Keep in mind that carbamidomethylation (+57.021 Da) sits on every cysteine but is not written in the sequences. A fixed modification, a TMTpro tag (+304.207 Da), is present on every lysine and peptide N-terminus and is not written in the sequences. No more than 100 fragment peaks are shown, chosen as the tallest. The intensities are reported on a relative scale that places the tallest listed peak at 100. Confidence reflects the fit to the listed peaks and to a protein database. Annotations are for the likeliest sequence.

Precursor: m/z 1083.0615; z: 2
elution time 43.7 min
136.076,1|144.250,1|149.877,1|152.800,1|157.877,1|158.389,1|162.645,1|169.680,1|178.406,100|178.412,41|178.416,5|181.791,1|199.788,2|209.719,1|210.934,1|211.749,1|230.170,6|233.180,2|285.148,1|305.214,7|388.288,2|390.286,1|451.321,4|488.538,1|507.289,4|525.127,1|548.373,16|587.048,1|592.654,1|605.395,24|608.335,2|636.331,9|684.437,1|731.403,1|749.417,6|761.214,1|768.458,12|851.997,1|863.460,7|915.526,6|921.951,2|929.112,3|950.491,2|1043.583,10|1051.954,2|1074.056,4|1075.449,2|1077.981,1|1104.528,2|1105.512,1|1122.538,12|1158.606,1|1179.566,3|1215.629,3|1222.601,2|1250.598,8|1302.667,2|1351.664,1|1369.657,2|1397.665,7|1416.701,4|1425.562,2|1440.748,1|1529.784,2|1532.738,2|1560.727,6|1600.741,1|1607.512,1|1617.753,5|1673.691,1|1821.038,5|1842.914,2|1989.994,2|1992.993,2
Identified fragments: [(451.321, "y1 +K"), (548.373, "y2 +P"), (605.395, "y3 +G"), (768.458, "y4 +Y"), (915.526, "y5 +F"), (1043.583, "y7 +GA"), (1158.606, "y8 +D"), (1215.629, "y9 +G"), (1302.667, "y10 +S"), (1416.701, "y11 +N"), (1529.784, "y12 +L"), (507.289, "b1 +W[+15.9949]"), (636.331, "b2 +E"), (749.417, "b3 +L"), (863.460, "b4 +N"), (950.491, "b5 +S"), (1122.538, "b7 +GD"), (1179.566, "b8 +G"), (1250.598, "b9 +A"), (1397.665, "b10 +F"), (1560.727, "b11 +Y"), (1617.753, "b12 +G"), (731.403, "b3-H2O"), (1104.528, "b7-H2O"), (1105.512, "b7-NH3"), (608.335, "a2"), (1222.601, "a9"), (1532.738, "a11"), (1074.056, "precursor-H2O++"), (136.076, "imm(Y)"), (305.214, "whole tag")]
Candidates:
- W[+15.9949]ELNSGDGAFYGPK: 0.90
Modified residues: oxidation on W1
Elemental formula: C87[13C]14H147N19[15N]4O29
Calculated monoisotopic mass: 2164.1086 Da
Share of listed intensity explained: 45%
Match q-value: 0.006
Source protein: Threonine--tRNA ligase 1, cytoplasmic (TARS1, P26639)
Organism: Homo sapiens
Measured neutral mass: 2164.108 Da

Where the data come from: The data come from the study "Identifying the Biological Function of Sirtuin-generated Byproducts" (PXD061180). The origin of the sample is Homo sapiens. Sample conditions: strain: HCT116; material: cell lysate; extract: soluble fraction after 48-58 °C heat gradient; multiplexed treatments: water control, O-acetyl-ADP-ribose, ADP-ribose, nicotinamide, NAD, AMP (1 mM each). Digestion: trypsin. Spectra were acquired by HCD fragmentation; the instrument was Orbitrap Fusion Lumos.